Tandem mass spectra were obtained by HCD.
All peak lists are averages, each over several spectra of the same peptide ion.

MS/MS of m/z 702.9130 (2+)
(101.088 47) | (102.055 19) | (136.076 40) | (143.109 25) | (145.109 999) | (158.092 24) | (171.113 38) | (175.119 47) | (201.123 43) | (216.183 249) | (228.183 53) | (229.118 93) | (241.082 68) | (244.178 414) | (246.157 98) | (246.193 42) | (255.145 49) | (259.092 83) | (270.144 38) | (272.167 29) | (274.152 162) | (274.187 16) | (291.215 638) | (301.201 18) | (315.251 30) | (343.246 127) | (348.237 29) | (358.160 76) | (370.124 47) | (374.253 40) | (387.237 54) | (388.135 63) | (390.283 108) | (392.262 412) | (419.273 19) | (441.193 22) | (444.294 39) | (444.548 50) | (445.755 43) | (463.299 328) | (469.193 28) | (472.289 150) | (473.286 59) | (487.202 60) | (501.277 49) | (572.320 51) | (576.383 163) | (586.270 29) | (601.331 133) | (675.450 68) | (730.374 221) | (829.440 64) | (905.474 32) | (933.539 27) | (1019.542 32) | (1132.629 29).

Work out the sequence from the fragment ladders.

For the precursor at m/z 702.9130 in charge state 2+, the neutral mass is 1403.811 Da.

Here is the y series, read from the C-terminus and starting from water plus a proton (19.018):
y1 291.215: +272.197 = K(+144.10)
y2 392.262: +101.047 = T
y3 463.299: +71.037 = A
y4 576.383: +113.084 = L/I
y5 675.450: +99.067 = V
y7 933.539: +258.089 = maybe E + E
What remains between the final y ion and the whole peptide (MH+)? 471.28 = a stretch of undetermined residues

b ladder, starting at 1.007 for a proton, read from the N-terminus:
b1 244.178: +243.171 = V with the terminal +144.10
b2 343.246: +99.068 = V
b3 472.289: +129.043 = E
b4 601.331: +129.042 = E
b5 730.374: +129.043 = E
b6 829.440: +99.066 = V

So the match is [iTRAQ4plex]-VVEEEVIATK[iTRAQ4plex], and its mass works out to 1403.812 Da. Telling L from I takes more than these masses.

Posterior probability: 0.99
Explained peaks:
102.055: Imm-E
145.109: tag ion
201.123: internal VE-CO
216.183: a1
229.118: internal VE
241.082: internal EE-H2O
244.178: b1
259.092: internal EE
274.187: y1-NH3
291.215: y1
315.251: a2
343.246: b2
358.160: internal VEE
370.124: internal EEE-H2O
374.253: y2-H2O
388.135: internal EEE
392.262: y2
444.294: a3
463.299: y3
472.289: b3
473.286: b3 M+1
487.202: internal VEEE
572.320: y9-H2O^2
576.383: y4
601.331: b4
675.450: y5
730.374: b5
829.440: b6
933.539: y7